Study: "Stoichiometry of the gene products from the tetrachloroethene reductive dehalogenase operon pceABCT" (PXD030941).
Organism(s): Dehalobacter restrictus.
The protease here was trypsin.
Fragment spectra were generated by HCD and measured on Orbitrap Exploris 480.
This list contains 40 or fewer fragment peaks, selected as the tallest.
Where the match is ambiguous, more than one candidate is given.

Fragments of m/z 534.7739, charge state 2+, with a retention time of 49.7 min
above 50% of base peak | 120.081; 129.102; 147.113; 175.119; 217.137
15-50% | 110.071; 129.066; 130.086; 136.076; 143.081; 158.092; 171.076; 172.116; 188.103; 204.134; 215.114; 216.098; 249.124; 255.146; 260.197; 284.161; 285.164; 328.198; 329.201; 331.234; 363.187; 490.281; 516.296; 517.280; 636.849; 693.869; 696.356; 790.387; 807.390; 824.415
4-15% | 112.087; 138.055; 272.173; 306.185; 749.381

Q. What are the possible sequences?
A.
1) MIQGYLSEK - very strong

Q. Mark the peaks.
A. 129.102 = y1-H2O; 130.086 = y1-NH3; 136.076 = imm. Y; 147.113 = y1; 217.137 = a2; 363.187 = y3; 696.356 = y6; 807.390 = y7-NH3; 824.415 = y7

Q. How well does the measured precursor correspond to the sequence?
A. Error +1.0 ppm vs. calculated m/z 534.7733.

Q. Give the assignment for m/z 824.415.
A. Ion: y7. m/z: 824.415. Corresponds to the last 7 residues (QGYLSEK), charge 1+.

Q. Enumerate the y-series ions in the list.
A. y1, y3, y6 and y7.